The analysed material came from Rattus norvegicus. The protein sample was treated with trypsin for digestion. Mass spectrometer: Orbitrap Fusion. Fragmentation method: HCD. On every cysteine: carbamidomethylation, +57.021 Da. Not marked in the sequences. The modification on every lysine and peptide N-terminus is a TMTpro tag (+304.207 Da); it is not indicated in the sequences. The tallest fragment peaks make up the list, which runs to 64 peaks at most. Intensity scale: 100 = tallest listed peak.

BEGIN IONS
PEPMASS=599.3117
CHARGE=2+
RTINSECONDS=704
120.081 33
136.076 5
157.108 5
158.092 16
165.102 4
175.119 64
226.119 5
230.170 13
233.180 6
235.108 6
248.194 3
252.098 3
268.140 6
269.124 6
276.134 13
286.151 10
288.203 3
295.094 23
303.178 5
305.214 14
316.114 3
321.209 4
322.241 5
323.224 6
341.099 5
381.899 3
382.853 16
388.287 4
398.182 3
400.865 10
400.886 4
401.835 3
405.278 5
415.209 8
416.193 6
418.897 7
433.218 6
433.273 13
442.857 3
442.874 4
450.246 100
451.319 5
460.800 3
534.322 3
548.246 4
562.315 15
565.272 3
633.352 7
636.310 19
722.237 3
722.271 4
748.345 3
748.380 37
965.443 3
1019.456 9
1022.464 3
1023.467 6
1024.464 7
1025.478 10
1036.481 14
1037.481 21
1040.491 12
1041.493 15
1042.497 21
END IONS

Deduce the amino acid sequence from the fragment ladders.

The precursor m/z of 599.3117 at charge 2+ translates to a neutral mass of 1196.609 Da.

The y-ion series, read from the C-terminus, with a start of 19.018 (water plus a proton):
y1 175.119: +156.101 = R
y2 303.178: +128.059 = Q
y3 450.246: +147.068 = F
y4 565.272: +115.026 = D
y5 636.310: +71.038 = A
Between the last y ion and the whole peptide (MH+): 561.31 = possibly A + W, or C(+57.02) + P, or E + Q, after taking off the terminal +304.21

b fragments, read from the N-terminus, starting with one proton (1.007):
b1 433.273: +432.266 = Q with the terminal +304.21
b2 562.315: +129.042 = E
b3 633.352: +71.037 = A
b4 748.380: +115.028 = D
Last b -> MH+ - H2O (whole peptide): 431.23 = a stretch that the mass alone does not identify

This spectrum was matched to QEADFQR, which has a computed mass of 1196.611 Da.

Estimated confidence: 99%
Annotated peaks: y3 at 450.246; y1 at 175.119; b4 at 748.380; imm. F at 120.081; y5 at 636.310; y1-NH3 at 158.092; b2 at 562.315; intact tag at 305.214; internal-FQ at 276.134; b1 at 433.273; y2-NH3 at 286.151; b3 at 633.352; y3-NH3 at 433.218; y2 at 303.178; a1 at 405.278; y1-H2O at 157.108; y4-NH3 at 548.246; internal-EAD at 316.114; y4 at 565.272; a2 at 534.322